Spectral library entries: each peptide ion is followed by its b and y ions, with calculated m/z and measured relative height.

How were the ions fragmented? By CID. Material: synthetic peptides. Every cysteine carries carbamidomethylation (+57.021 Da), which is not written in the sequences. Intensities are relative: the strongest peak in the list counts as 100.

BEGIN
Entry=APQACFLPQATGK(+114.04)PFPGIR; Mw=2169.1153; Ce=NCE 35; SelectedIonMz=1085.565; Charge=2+
MZ;Rel. Int.;annotation
368.193;1.0;b4
442.277;7.0;y4
528.224;2.0;b5
589.346;1.0;y5
675.292;5.0;b6
686.398;31.0;y6
691.881;3.0;y12++
742.869;3.0;b13++
788.376;21.0;b7
864.930;1.0;b15++
901.972;2.0;y15++
913.456;1.0;b16++
928.536;5.0;y7
937.491;5.0;y16++
941.967;2.0;b17++
985.558;11.0;y8
1001.520;3.0;y17++
1013.487;3.0;b9
1050.046;4.0;y18++
1157.643;8.0;y10
1185.572;3.0;b11
1285.701;2.0;y11
1382.754;100.0;y12
1484.731;17.0;b13
1495.838;12.0;y13
1642.906;5.0;y14
1728.853;5.0;b15
1802.937;3.0;y15
1873.974;2.0;y16
1996.011;2.0;b18
END

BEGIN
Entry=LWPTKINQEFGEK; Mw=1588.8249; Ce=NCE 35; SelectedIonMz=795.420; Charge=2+
MZ;Rel. Int.;annotation
300.171;3.0;b2
480.245;3.0;y4
546.788;4.0;y9++
597.312;2.0;y10++
645.838;100.0;y11++
737.346;1.0;y6
738.878;4.0;y12++
739.450;5.0;b6
851.389;6.0;y7
964.473;8.0;y8
1092.568;3.0;y9
1110.594;2.0;b9
1193.616;2.0;y10
1290.669;17.0;y11
END

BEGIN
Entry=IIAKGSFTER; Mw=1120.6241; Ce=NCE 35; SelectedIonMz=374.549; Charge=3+
MZ;Rel. Int.;annotation
227.175;9.0;b2
405.209;2.0;y3
412.717;2.0;y7++
448.235;100.0;y8++
504.777;33.0;y9++
696.331;3.0;y6
END

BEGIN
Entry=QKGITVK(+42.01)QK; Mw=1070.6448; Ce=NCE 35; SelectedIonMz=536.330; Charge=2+
MZ;Rel. Int.;annotation
427.266;3.0;b4
445.277;1.0;y3
472.300;2.0;y8++
528.314;100.0;b5
645.393;3.0;y5
815.499;4.0;y7
END

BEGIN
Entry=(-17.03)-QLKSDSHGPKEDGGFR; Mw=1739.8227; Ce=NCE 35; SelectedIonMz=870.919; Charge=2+
MZ;Rel. Int.;annotation
379.209;2.0;y3
436.230;100.0;y4
440.250;6.0;b4
481.738;2.0;y9++
550.268;3.0;y10++
551.257;24.0;y5
555.277;54.0;b5
593.784;13.0;y11++
595.794;2.0;b11++
642.309;5.0;b6
651.297;6.0;y12++
680.300;15.0;y6
681.818;7.0;b13++
694.813;24.0;y13++
710.329;2.0;b14++
758.861;7.0;y14++
779.368;50.0;b7
783.863;4.0;b15++
808.395;6.0;y7
815.403;2.0;y15++
836.390;28.0;b8
905.448;37.0;y8
933.442;1.0;b9
962.469;88.0;y9
1061.537;10.0;b10
1099.528;21.0;y10
1186.560;79.0;y11
1190.580;7.0;b11
1301.587;5.0;y12
1305.607;79.0;b12
1362.628;1.0;b13
1388.619;4.0;y13
1566.718;4.0;b15
END

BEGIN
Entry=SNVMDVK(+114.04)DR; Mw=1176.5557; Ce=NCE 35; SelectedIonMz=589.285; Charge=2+
MZ;Rel. Int.;annotation
175.119;9.0;y1
202.082;34.0;b2
290.146;20.0;y2
301.151;35.0;b3
316.180;2.0;y4++
373.693;3.0;y5++
432.191;12.0;b4
439.213;13.0;y6++
444.716;1.0;b7++
488.748;34.0;y7++
532.284;100.0;y3
545.769;9.0;y8++
547.218;14.0;b5
631.352;28.0;y4
646.286;10.0;b6
746.379;67.0;y5
877.420;88.0;y6
888.424;8.0;b7
976.488;18.0;y7
1003.451;6.0;b8
END

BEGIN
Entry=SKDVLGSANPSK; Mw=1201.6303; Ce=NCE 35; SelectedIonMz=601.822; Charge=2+
MZ;Rel. Int.;annotation
216.134;14.0;b2
234.145;3.0;y2
331.161;30.0;b3
430.230;20.0;b4
445.241;8.0;y4
485.254;3.0;b10++
516.278;8.0;y5
543.314;43.0;b5
558.306;5.0;y11++
660.331;100.0;y7
687.367;4.0;b7
758.404;7.0;b8
773.415;71.0;y8
872.447;45.0;b9
969.500;3.0;b10
987.511;61.0;y10
1056.532;8.0;b11
END

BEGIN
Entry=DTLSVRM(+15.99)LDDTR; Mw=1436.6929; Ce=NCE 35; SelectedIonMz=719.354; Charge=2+
MZ;Rel. Int.;annotation
276.167;100.0;y2
391.194;20.0;y3
661.840;40.0;y11++
932.487;2.2;b8
1047.514;33.3;b9
1162.541;95.6;b10
END

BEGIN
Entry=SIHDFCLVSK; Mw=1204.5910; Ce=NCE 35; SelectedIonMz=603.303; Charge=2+
MZ;Rel. Int.;annotation
234.145;4.0;y2
333.213;1.0;y3
338.182;4.0;b3
453.209;3.0;b4
503.245;100.0;y8++
559.787;2.0;y9++
753.396;9.0;y6
760.308;1.0;b6
868.423;21.0;y7
873.392;2.0;b7
972.461;5.0;b8
1005.482;7.0;y8
1059.493;1.0;b9
END

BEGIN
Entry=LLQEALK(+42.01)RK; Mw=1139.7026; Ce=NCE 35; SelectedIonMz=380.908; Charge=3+
MZ;Rel. Int.;annotation
227.175;15.0;b2
329.224;3.0;y5++
355.234;1.0;b3
393.745;8.0;y6++
457.775;100.0;y7++
514.317;44.0;y8++
END

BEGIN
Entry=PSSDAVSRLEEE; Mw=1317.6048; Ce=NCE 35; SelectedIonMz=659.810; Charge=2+
MZ;Rel. Int.;annotation
272.124;7.0;b3
277.103;10.0;y2
381.685;5.0;y6++
387.151;25.0;b4
400.698;13.0;b8++
406.146;3.0;y3
431.219;9.0;y7++
457.241;4.0;b9++
458.188;21.0;b5
466.738;4.0;y8++
519.230;11.0;y4
521.762;32.0;b10++
524.251;6.0;y9++
557.257;22.0;b6
567.767;14.0;y10++
586.283;100.0;b11++
611.283;82.0;y11++
644.289;38.0;b7
675.331;21.0;y5
762.363;95.0;y6
800.390;24.0;b8
861.431;49.0;y7
913.474;26.0;b9
932.468;43.0;y8
1042.516;48.0;b10
1047.495;11.0;y9
1134.527;32.0;y10
1171.559;9.0;b11
1221.559;18.0;y11
END

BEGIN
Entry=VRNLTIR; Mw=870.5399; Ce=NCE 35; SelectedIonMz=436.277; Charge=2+
MZ;Rel. Int.;annotation
175.119;75.5;y1
242.156;3.3;b4++
256.177;13.3;b2
288.203;11.1;y2
292.679;2.2;b5++
349.221;2.2;b6++
370.220;13.3;b3
386.743;7.8;y6++
389.251;21.1;y3
483.304;10.0;b4
502.335;26.7;y4
584.352;47.8;b5
616.378;100.0;y5
697.436;91.1;b6
END

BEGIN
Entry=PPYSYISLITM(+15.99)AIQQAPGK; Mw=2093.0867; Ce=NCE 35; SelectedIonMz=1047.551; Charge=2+
MZ;Rel. Int.;annotation
301.187;45.5;y3
358.176;27.3;b3
372.224;36.4;y4
445.208;9.1;b4
500.283;27.3;y5
608.271;36.4;b5
628.341;45.5;y6
721.356;90.9;b6
741.425;45.5;y7
743.919;9.1;y14++
808.388;36.4;b7
812.462;63.6;y8
825.450;9.1;y15++
921.472;81.8;b8
950.498;9.1;y17++
959.498;45.5;y9
999.024;27.3;y18++
1034.556;90.9;b9
1060.546;63.6;y10
1135.603;27.3;b10
1173.630;81.8;y11
1282.639;27.3;b11
1286.714;45.5;y12
1353.676;45.5;b12
1373.746;90.9;y13
1466.760;54.5;b13
1486.830;36.4;y14
1594.819;45.5;b14
1649.893;18.2;y15
1722.877;36.4;b15
1736.925;9.1;y16
1793.914;100.0;b16
END